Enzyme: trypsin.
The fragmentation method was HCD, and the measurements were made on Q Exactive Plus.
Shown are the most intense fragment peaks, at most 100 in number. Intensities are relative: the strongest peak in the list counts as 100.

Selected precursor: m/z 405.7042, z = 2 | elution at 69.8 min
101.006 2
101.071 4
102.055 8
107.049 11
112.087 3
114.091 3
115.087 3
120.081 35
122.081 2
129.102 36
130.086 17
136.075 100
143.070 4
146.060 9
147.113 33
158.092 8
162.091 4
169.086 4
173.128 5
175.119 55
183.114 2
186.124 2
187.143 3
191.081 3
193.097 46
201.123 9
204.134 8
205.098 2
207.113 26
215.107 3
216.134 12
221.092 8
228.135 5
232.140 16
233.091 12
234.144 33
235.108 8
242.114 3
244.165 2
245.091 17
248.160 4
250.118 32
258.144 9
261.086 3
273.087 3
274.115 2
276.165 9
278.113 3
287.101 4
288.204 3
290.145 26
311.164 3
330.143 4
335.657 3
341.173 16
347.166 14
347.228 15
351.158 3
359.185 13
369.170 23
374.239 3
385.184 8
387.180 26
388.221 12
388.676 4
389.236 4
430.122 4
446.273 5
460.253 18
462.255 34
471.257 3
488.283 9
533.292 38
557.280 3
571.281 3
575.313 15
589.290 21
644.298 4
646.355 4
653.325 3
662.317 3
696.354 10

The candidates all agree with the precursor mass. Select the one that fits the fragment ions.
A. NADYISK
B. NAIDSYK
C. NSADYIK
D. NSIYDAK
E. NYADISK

Answer: E

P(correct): 99%
Peak annotations:
- y1-H2O, 129.102
- y1-NH3, 130.086
- imm. Y, 136.075
- y1, 147.113
- y2-H2O, 216.134
- y2, 234.144
- a2, 250.118
- y5-H2O++, 258.144
- b2-NH3, 261.086
- b2, 278.113
- y3, 347.228
- y4, 462.255
- y5, 533.292
- y6, 696.354